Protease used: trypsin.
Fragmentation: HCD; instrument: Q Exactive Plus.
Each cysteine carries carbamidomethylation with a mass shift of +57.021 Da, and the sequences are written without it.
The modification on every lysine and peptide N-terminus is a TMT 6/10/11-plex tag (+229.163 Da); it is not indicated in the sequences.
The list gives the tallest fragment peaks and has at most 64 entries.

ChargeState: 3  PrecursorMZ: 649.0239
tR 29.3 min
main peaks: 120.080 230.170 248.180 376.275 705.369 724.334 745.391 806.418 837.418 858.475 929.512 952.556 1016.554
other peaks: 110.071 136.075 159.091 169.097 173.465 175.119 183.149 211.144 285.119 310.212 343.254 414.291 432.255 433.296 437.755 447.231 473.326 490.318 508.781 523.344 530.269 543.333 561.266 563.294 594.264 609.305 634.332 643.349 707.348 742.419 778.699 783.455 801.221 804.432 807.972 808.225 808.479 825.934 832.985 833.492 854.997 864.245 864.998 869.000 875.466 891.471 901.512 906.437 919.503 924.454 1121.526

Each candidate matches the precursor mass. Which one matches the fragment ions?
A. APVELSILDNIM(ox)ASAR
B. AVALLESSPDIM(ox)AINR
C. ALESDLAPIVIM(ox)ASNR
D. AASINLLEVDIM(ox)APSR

C

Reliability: very strong, 98%
Ion assignments: 745.39 is b5, 929.51 is b7, 858.48 is b6, 952.56 is y9-CH4SO, 806.42 is y7, 1016.55 is y9, 230.17 is tag ion, 707.35 is y6, 742.42 is y7-CH4SO, 643.35 is precursor-NH3+++, 175.12 is y1, 508.78 is y9++, 594.26 is y5, 447.23 is y4, 919.50 is y8, 530.27 is y5-CH4SO, 901.51 is a7, 310.21 is PIV internal, 414.29 is b2, 543.33 is b3
Probably co-isolated: SYEDLSQSVAAMSLGR/3 at m/z 648.33, with 432.26 is y4, 563.29 is y5, 609.31 is b3, 634.33 is y6, 705.37 is y7, 724.33 is b4, 804.43 is y8, 837.42 is b5, 891.47 is y9, 924.45 is b6